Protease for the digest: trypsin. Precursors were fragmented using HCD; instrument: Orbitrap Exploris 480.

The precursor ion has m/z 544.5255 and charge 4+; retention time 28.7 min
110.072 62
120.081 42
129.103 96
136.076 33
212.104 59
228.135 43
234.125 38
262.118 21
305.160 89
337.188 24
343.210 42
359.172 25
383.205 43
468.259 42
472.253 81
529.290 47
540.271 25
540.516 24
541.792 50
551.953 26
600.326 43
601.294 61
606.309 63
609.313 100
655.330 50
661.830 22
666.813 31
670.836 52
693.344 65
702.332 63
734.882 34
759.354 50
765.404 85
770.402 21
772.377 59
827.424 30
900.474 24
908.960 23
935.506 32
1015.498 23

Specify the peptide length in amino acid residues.
Number of residues: 19.

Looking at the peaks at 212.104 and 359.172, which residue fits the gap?
Between the peaks lies a gap of 147.068, matching phenylalanine (F), for which the residue mass is 147.068.

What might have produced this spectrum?
  PNFYNAKEEFGIGVHEAPR (99%)

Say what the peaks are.
110.072 -> H immonium, 120.081 -> F immonium, 136.076 -> Y immonium, 212.104 -> b2, 228.135 -> internal GIG, 234.125 -> internal NF-CO, 262.118 -> internal NF, 305.160 -> y5++, 343.210 -> y3, 359.172 -> b3, 383.205 -> y7++, 468.259 -> y9++, 472.253 -> y4, 540.271 -> precursor-NH3++++, 541.792 -> y10++, 551.953 -> y15+++, 606.309 -> y11++, 609.313 -> y5, 655.330 -> y17+++, 661.830 -> y12-H2O++, 670.836 -> y12++, 693.344 -> y18+++, 734.882 -> y13++, 765.404 -> y7, 770.402 -> y14++, 827.424 -> y15++, 908.960 -> y16++, 935.506 -> y9